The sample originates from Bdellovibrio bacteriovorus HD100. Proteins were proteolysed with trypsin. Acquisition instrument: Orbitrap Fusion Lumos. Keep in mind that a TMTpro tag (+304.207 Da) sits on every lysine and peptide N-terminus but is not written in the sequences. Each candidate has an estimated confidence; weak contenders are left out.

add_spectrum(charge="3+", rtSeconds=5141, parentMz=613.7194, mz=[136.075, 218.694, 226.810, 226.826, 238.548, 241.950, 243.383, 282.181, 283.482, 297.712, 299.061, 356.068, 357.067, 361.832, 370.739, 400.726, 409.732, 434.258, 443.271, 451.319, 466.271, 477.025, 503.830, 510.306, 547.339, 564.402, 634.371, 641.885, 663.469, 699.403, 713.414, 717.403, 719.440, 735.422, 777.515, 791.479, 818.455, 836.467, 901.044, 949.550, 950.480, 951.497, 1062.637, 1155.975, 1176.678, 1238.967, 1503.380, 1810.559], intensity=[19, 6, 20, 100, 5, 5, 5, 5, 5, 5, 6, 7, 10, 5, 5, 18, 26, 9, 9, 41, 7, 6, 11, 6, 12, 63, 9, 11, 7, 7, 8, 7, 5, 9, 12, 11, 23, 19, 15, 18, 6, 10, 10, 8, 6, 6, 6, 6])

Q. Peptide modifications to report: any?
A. Nope.

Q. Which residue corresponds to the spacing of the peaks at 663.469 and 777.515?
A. It works out to 114.046, which fits asparagine (N) (residue mass 114.043).

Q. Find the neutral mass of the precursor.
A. Subtract 1.00728 from the m/z and multiply the result by 3: 1838.136 Da.

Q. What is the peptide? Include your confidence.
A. EISTTLLNVIK
Certainty: 0.99

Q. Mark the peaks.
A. 434.258 [b_1+], 451.319 [y_1+], 547.339 [b_2+], 564.402 [y_2+], 634.371 [b_3+], 663.469 [y_3+], 717.403 [b_4-H2O+], 735.422 [b_4+], 777.515 [y_4+], 818.455 [b_5-H2O+], 836.467 [b_5+], 949.550 [b_6+], 1062.637 [b_7+], 1176.678 [b_8+]

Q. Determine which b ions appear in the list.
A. b1, b2, b3, b4, b5, b6, b7 and b8.

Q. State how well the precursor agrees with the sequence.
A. Expected m/z 613.7197; deviation -0.6 ppm.

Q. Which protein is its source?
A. Citrate synthase (cit, Q6MK98), residues 88 to 98.

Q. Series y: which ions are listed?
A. y1, y2, y3 and y4.